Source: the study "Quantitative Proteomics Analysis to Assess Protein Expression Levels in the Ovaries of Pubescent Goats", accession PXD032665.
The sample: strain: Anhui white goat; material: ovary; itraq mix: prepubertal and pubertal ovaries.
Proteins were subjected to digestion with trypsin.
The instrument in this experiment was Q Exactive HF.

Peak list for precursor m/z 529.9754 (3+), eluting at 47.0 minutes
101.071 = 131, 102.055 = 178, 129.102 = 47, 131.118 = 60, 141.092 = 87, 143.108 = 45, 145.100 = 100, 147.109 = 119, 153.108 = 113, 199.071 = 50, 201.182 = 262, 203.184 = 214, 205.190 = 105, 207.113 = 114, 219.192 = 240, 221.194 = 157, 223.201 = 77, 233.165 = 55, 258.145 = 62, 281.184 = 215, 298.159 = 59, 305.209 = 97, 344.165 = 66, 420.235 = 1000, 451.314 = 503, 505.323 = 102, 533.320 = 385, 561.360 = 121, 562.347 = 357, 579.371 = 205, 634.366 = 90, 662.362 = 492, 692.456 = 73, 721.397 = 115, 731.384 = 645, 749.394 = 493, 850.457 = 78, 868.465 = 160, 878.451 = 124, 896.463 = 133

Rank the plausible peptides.
(+304.21)-DLESFLQK(+304.21)
Estimated probability: 0.99

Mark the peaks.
{"immonium Q": 101.071, "immonium E": 102.055, "whole tag": 305.209, "b1+": 420.235, "y1+": 451.314, "a2+": 505.323, "b2+": 533.320, "y2-H2O+": 561.360, "y2-NH3+": 562.347, "y2+": 579.371, "a3+": 634.366, "b3+": 662.362, "y3+": 692.456, "a4+": 721.397, "b4-H2O+": 731.384, "b4+": 749.394, "a5+": 868.465, "b5-H2O+": 878.451, "b5+": 896.463}